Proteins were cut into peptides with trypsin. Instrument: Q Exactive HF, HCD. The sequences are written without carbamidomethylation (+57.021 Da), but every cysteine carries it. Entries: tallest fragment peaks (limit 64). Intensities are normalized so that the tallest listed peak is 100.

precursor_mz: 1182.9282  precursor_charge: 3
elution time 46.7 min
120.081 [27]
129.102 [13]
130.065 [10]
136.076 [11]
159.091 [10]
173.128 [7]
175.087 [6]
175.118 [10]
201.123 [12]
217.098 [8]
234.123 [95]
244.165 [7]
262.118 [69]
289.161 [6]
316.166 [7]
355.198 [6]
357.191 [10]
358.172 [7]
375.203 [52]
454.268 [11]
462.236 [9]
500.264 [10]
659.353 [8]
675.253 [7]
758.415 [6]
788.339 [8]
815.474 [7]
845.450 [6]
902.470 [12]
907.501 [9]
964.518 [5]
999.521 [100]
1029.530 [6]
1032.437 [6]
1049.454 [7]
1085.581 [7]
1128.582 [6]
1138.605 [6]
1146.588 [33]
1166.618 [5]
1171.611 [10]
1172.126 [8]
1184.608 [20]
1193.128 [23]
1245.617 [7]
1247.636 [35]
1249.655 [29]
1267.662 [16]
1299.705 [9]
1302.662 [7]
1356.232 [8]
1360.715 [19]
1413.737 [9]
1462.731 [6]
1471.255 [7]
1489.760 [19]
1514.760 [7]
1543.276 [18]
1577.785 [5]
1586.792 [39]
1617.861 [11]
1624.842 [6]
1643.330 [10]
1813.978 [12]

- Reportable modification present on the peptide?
  No reportable modification.

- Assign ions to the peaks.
  y1 = 175.118 | y2 = 289.161 | y5 = 659.353 | y6 = 758.415 | y7 = 845.450 | y8 = 902.470 | y9 = 999.521 | y9++ = 500.264 | y10 = 1146.588 | y11 = 1247.636 | y12 = 1360.715 | y13 = 1489.760 | y14 = 1617.861 | y16 = 1813.978 | y16++ = 907.501 | y17++ = 964.518 | y19++ = 1085.581 | y21++ = 1193.128 | y22++ = 1249.655 | y24++ = 1356.232 | y25++ = 1413.737 | y26++ = 1471.255 | y27++ = 1514.760 | y28++ = 1543.276 | y29++ = 1586.792 | y30++ = 1643.330 | b2 = 262.118 | b3 = 375.203 | b4 = 462.236 | b10 = 1049.454 | y10-H2O = 1128.582 | y21-NH3++ = 1184.608 | y26-NH3++ = 1462.731 | y29-H2O++ = 1577.785 | b3-H2O = 357.191 | b3-NH3 = 358.172 | b10-NH3 = 1032.437 | a2 = 234.123 | int LS-CO = 173.128 | int LS = 201.123 | int PVKE = 454.268 | imm F = 120.081

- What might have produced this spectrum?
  {"NFLSGSDDNVISQIENPVKELTFPGSVQEINR": "99%"}

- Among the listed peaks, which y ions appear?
  y1, y2, y5, y6, y7, y8, y9, y10, y11, y12, y13, y14, y16, y17, y19, y21, y22, y24, y25, y26, y27, y28, y29 and y30.

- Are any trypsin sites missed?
  The enzyme failed to cut after K19, giving a count of 1.

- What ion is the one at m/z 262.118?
  mz=262.118; ion=b2; description=the first 2 residues (NF), charge 1+

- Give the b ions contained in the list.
  b2, b3, b4 and b10.